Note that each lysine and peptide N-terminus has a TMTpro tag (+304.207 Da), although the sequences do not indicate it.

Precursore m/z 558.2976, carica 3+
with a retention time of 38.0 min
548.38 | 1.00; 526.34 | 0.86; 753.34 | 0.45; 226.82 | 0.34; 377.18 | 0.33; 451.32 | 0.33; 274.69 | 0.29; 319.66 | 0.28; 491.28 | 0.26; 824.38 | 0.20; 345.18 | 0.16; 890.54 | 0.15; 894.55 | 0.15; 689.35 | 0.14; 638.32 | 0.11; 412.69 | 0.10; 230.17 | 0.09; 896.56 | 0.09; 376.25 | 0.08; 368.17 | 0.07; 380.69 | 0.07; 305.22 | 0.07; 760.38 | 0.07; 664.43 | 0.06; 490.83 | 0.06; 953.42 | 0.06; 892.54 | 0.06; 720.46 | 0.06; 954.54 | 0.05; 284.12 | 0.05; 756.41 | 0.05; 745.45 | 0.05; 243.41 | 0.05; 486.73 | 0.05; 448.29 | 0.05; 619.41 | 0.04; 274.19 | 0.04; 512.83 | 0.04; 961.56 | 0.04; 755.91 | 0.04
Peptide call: ADM[Oxidation]DAETAPK
Certainty: very strong
Mass error: +4.5 ppm
Share of listed intensity explained: 48%
Bonds covered: 9 of 9
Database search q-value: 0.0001
Peaks accounted for:
- 274.69: y(2)++
- 305.22: whole tag
- 376.25: b(1)
- 451.32: y(1)
- 491.28: b(2)
- 548.38: y(2)
- 619.41: y(3)
- 638.32: b(3)
- 689.35: b(4)-CH4SO
- 720.46: y(4)
- 753.34: b(4)
- 760.38: b(5)-CH4SO
- 824.38: b(5)
- 953.42: b(6)

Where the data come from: Digested with trypsin. Source instrument: Orbitrap Fusion Lumos.